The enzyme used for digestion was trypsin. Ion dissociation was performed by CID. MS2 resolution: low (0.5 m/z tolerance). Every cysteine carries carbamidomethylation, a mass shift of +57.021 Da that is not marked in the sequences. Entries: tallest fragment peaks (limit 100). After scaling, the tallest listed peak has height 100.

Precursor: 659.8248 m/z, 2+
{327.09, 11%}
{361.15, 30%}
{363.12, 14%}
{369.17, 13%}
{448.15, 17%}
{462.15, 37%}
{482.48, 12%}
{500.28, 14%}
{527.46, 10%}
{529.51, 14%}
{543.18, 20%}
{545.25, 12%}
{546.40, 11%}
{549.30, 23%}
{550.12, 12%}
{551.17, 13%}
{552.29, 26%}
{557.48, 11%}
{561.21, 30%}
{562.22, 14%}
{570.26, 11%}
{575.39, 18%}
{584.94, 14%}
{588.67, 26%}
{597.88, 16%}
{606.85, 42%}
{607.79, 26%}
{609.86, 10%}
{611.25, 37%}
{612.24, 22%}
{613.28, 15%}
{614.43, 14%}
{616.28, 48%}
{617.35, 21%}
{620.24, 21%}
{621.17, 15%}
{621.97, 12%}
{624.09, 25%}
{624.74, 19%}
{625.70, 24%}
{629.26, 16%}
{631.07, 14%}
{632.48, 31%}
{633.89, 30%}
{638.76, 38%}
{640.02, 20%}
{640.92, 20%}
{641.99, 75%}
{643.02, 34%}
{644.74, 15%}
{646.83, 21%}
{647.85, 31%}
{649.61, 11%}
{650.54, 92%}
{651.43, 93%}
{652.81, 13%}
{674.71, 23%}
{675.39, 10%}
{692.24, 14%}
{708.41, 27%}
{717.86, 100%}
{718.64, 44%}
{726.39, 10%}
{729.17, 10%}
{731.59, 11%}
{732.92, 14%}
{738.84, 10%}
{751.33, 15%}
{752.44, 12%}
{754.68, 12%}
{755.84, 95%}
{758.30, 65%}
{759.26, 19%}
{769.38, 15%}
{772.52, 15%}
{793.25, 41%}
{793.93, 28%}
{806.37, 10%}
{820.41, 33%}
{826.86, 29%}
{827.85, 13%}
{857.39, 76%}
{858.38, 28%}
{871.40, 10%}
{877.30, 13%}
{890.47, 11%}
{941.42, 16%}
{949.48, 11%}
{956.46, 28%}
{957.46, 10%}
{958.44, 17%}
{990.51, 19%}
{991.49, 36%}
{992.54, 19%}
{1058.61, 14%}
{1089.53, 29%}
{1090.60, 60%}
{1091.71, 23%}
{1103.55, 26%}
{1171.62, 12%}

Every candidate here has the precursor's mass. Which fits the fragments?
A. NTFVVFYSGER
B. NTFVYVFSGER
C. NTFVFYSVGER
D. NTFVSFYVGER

A, which is NTFVVFYSGER.

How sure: 0.99
Peak annotations: 361.15 = y3 | 363.12 = b3 | 448.15 = y4 | 462.15 = b4 | 552.29 = y9(2+) | 561.21 = b5 | 562.22 = b5 M+1 | 611.25 = y5 | 650.54 = precursor-18(2+) | 708.41 = b6 | 758.30 = y6 | 759.26 = y6 M+1 | 857.39 = y7 | 858.38 = y7 M+1 | 871.40 = b7 | 941.42 = b8-17 | 956.46 = y8 | 957.46 = y8 M+1 | 958.44 = b8 | 1103.55 = y9